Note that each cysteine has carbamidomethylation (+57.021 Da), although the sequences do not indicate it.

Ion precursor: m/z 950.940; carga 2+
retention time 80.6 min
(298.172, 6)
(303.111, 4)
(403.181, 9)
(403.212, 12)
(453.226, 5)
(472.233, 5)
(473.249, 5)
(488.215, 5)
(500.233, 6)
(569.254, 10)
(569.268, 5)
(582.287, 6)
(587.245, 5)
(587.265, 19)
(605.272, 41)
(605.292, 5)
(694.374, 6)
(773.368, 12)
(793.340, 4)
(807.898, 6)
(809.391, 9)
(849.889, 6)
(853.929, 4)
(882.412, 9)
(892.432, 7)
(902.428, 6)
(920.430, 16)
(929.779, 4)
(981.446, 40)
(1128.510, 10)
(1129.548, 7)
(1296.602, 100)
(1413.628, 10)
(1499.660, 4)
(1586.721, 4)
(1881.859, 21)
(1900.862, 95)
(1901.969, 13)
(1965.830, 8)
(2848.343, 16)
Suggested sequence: TTLSSDPAFGDDLGAFMR - almost certain
Mods: none
Matched intensity: 73%
Backbone bonds with an ion: 9 of 17
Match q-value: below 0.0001
Neutral mass: 1899.865 Da
Matched peaks:
1296.60: y12
1900.86: precursor
605.27: b6
981.45: y9
587.27: b6-H2O
920.43: b9
773.37: b8
403.21: b4
1128.51: y10
809.39: y7
403.18: int LSSD
892.43: a9
902.43: b9-H2O
298.17: b3-H2O
849.89: y16²⁺
694.37: y6
488.22: int PAFGD
453.23: y3
472.23: b5-H2O
793.34: y15²⁺

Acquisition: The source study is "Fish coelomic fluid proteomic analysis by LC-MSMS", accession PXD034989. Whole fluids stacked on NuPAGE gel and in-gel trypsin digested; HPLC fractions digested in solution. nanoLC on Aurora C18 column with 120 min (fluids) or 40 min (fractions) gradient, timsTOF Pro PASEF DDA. Peptides were generated by digestion with trypsin. The peptides were measured on timsTOF Pro.